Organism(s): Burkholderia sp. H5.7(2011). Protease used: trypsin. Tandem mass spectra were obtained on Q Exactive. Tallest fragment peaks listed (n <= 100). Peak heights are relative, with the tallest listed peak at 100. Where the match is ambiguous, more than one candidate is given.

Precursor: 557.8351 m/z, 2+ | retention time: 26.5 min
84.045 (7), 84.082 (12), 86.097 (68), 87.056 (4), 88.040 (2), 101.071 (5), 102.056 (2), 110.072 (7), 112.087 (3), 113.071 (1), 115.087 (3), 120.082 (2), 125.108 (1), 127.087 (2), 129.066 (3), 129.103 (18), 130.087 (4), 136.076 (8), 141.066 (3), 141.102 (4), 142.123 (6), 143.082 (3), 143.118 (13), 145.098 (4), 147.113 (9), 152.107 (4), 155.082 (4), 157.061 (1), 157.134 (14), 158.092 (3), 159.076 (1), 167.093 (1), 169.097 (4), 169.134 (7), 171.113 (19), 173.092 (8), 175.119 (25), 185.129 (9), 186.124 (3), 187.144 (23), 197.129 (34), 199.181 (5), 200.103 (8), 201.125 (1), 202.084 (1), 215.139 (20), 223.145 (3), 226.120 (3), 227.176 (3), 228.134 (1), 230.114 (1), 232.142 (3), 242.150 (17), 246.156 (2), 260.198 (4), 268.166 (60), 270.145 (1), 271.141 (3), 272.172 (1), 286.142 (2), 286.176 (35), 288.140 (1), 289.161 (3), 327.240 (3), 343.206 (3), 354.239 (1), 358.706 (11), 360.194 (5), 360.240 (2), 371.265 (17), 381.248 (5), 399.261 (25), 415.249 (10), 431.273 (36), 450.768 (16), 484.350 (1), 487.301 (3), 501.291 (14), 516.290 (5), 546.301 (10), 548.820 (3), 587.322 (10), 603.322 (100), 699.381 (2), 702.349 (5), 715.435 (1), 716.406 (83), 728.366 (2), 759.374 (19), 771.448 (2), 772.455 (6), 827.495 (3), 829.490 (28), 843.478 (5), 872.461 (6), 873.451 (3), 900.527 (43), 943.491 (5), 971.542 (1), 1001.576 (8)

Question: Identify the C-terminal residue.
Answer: Arginine, written R.

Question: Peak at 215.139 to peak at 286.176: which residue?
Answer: With a residue mass of 71.037, alanine (A) matches the gap of 71.037.

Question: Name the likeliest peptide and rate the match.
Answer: LTALIGDAGKR (99%)

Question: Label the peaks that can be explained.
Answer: 175.119 (y1+), 360.240 (y3+), 431.273 (y4+), 546.301 (y5+), 603.322 (y6+), 716.406 (y7+), 358.706 (y7++), 829.490 (y8+), 415.249 (y8++), 900.527 (y9+), 450.768 (y9++), 1001.576 (y10+), 501.291 (y10++), 215.139 (b2+), 286.176 (b3+), 399.261 (b4+), 158.092 (y1-NH3+), 343.206 (y3-NH3+), 699.381 (y7-NH3+), 197.129 (b2-H2O+), 268.166 (b3-H2O+), 381.248 (b4-H2O+), 187.144 (a2+), 371.265 (a4+), 101.071 (int AG-CO), 129.066 (int AG), 143.118 (int IG-CO), 145.098 (int TA-CO), 155.082 (int TA-H2O), 157.134 (int AL-CO), 171.113 (int IG), 173.092 (int TA), 185.129 (int AL), 186.124 (int GK), 199.181 (int LI-CO), 227.176 (int LI), 286.142 (int IGD), 84.082 (Imm-K-NH3), 86.097 (Imm-L/I), 88.040 (Imm-D), 112.087 (Imm-R-NH3)

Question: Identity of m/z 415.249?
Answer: Peak m/z 415.249 -> y8++: the last 8 residues (LIGDAGKR), charge 2+.

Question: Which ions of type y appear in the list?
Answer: y1, y3, y4, y5, y6, y7, y8, y9 and y10.